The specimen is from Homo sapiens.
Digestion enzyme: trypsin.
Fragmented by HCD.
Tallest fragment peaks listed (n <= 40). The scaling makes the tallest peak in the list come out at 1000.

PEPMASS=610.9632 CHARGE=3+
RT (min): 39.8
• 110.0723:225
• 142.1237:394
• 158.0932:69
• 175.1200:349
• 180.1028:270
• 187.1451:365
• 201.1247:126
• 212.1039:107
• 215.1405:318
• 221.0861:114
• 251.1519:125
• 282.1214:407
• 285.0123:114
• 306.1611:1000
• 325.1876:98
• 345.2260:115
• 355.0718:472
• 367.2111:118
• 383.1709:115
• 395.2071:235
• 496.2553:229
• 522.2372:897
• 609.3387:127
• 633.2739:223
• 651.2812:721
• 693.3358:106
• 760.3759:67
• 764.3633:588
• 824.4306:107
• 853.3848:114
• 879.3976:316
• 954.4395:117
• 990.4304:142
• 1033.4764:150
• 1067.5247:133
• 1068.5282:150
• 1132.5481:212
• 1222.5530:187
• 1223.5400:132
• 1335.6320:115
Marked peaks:
y1: 175.12
y2: 306.16
y4: 522.24
y5: 651.28
y6: 764.36
y7: 879.40
y10: 1222.55
y11: 1335.63
b2: 215.14
b5: 496.26
b6: 609.34
b8: 824.43
b10: 1067.52
y1-NH3: 158.09
y5-H2O: 633.27
y8-NH3: 990.43
a2: 187.15
LS internal: 201.12
HL internal: 251.15
SGH internal: 282.12
TSGH internal: 383.17
SGHL internal: 395.21
immonium H: 110.07
b10 isotope: 1068.53
Suggested sequence: ITSGHLSQQDLESQ(deam)MR
Probability: 0.99
Chemical formula: C74H123N23O29S
Error: +5.5 ppm
Share of listed intensity explained: 73%
Protein match: Serine/threonine-protein kinase ULK4 (ULK4, Q96C45)
Location: 395-410
Species: Homo sapiens
Measured neutral mass: 1829.868 Da
Order not fixed by the main ion series: I1-T2, S3-H5, S7-Q8, S13-Q14